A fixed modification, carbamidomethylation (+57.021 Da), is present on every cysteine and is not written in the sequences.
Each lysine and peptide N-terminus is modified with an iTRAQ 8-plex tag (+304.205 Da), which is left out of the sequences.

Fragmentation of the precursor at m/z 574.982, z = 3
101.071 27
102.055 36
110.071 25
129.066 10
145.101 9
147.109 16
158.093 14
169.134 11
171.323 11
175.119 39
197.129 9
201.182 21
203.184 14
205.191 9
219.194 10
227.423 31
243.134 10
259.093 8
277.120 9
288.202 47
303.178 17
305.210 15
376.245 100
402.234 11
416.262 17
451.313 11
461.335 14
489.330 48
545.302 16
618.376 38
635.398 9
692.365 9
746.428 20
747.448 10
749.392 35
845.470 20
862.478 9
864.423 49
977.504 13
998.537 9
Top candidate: ALEQLDGFELAGR (confident)
Molecular formula: C69[13C]7H123N20[15N]O24; Theoretical neutral mass: 1721.9255 Da; Cleavages seen: 11 of 12; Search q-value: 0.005; Precursor neutral mass: 1721.924 Da; Order not fixed by the main ion series: A11-G12
Interpreted peaks: y_1+ 175.119, y_3+ 303.178, y_4+ 416.262, y_5+ 545.302, y_6+ 692.365, y_7+ 749.392, y_8+ 864.423, y_9+ 977.504, b_1+ 376.245, b_2+ 489.330, b_3+ 618.376, b_4+ 746.428, y_1-NH3+ 158.093, a_2+ 461.335, int. AG 129.066, int. LE 243.134, int. FE 277.120, imm(Q) 101.071, imm(E) 102.055, whole tag 305.210

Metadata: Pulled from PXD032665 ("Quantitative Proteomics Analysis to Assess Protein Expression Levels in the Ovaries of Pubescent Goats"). Sample origin: Capra hircus. Recorded for this sample: strain: Anhui white goat; material: ovary; itraq mix: prepubertal and pubertal ovaries. The enzyme used for digestion was trypsin. Instrument of acquisition: Q Exactive HF.